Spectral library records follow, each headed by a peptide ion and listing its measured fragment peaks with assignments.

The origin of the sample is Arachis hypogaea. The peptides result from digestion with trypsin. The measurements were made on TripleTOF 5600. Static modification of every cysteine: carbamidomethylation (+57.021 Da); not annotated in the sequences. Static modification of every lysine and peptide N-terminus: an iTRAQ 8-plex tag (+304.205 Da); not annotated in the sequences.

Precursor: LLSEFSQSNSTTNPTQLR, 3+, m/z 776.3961
110.068 = 16
136.080 = 20
141.098 = 16
143.112 = 15
145.102 = 31
159.098 = 19
175.118 = 20 <y1>
199.071 = 18
201.182 = 37
219.188 = 21
255.088 = 35
259.092 = 30
288.201 = 25 <y2>
304.228 = 11
305.212 = 16 <cleaved tag>
317.149 = 10
323.224 = 10
390.293 = 11
401.177 = 14
416.262 = 11 <y3>
418.295 = 100 <b1>
433.276 = 10
434.250 = 13
451.298 = 15
451.321 = 32
490.300 = 11
531.376 = 49 <b2>
549.271 = 13
596.341 = 18 <y5-H2O>
597.324 = 15 <y5-NH3>
600.403 = 20 <b3-H2O>
614.350 = 50
614.374 = 43 <y5>
618.391 = 12
618.420 = 19 <b3>
621.322 = 10
648.367 = 11
663.329 = 19
711.369 = 14 <y6-NH3>
728.401 = 22 <y6>
729.442 = 19 <b4-H2O>
747.446 = 45 <b4>
747.481 = 24
784.407 = 11
829.450 = 23 <y7>
829.488 = 10
887.521 = 15
894.511 = 30 <b5>
894.556 = 13
913.449 = 10
930.504 = 21 <y8>
930.536 = 12
939.444 = 14
963.527 = 10 <b6-H2O>
981.566 = 17 <b6>
999.508 = 12 <y9-H2O>
1017.522 = 23 <y9>
1115.562 = 12
1123.542 = 16
1132.552 = 25
1219.609 = 28
1244.680 = 24
1550.806 = 17
1551.867 = 10
Match probability: 99%

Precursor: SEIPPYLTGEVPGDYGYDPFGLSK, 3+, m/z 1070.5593
136.075 = 10 <imm(Y)>
143.106 = 10
145.099 = 8
147.107 = 10
163.109 = 7
201.182 = 22
219.191 = 20
254.148 = 9 <int. VPG>
270.109 = 31
288.120 = 9
302.152 = 6
305.207 = 11 <cleaved tag>
305.218 = 7
358.175 = 12 <int. PPY>
374.231 = 7
405.182 = 8
418.299 = 8
433.176 = 9
451.314 = 14 <y1>
451.330 = 6
471.269 = 7
472.262 = 7
490.191 = 6 <int. PGDYG>
493.288 = 7 <a2>
503.266 = 7 <b2-H2O>
521.278 = 55 <b2>
521.308 = 22
538.336 = 14
538.355 = 13 <y2>
554.283 = 6
606.369 = 14 <a3>
634.363 = 100 <b3>
634.385 = 40
651.428 = 7 <y3>
653.256 = 7
708.453 = 10 <y4>
730.362 = 7
730.385 = 8
731.417 = 14 <b4>
731.441 = 7
758.349 = 8
758.376 = 26
758.408 = 7
768.281 = 7
768.301 = 7
769.289 = 8
829.432 = 7
855.529 = 8 <y5>
857.431 = 14
952.570 = 42 <y6>
952.612 = 20
953.559 = 11
991.503 = 12
991.530 = 18 <b6>
991.570 = 13
1042.606 = 8
1067.589 = 7 <y7>
1104.607 = 11 <b7>
1104.661 = 8
1391.688 = 8
1391.736 = 7 <b10>
1391.787 = 7
1719.853 = 13 <y13>
2139.074 = 9
Match probability: 99%

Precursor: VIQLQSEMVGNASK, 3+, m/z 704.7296
110.072 = 20
136.075 = 24
141.095 = 16
143.102 = 27
145.101 = 31
147.111 = 11
160.089 = 16
163.110 = 16
175.115 = 14
198.088 = 11
201.182 = 63
203.184 = 22
205.192 = 14
219.192 = 41
221.192 = 21
242.144 = 14
304.222 = 9
305.210 = 25
323.218 = 15
376.278 = 11
404.278 = 91 <b1>
418.301 = 11
419.244 = 22
419.258 = 30
451.297 = 16
451.311 = 29 <y1>
451.331 = 24
504.336 = 11
517.348 = 30
517.369 = 45 <b2>
517.384 = 12
532.324 = 28
532.344 = 34
538.348 = 48 <y2>
609.386 = 29 <y3>
617.425 = 18 <a3>
620.349 = 11
622.381 = 11
643.362 = 9
645.409 = 100
645.430 = 73 <b3>
696.416 = 20
720.377 = 10
723.437 = 11 <y4>
758.485 = 21
758.506 = 50 <b4>
780.416 = 13
780.459 = 20 <y5>
862.481 = 10 <y6-NH3>
879.523 = 20 <y6>
886.553 = 16
886.579 = 11 <b5>
944.534 = 9
955.586 = 10 <b6-H2O>
955.592 = 12
973.600 = 10 <b6>
1058.610 = 14
1084.647 = 11 <b7-H2O>
1102.617 = 14
1102.641 = 31 <b7>
1172.639 = 13
1233.677 = 9 <b8>
1408.815 = 9
1573.794 = 9
Match probability: 99%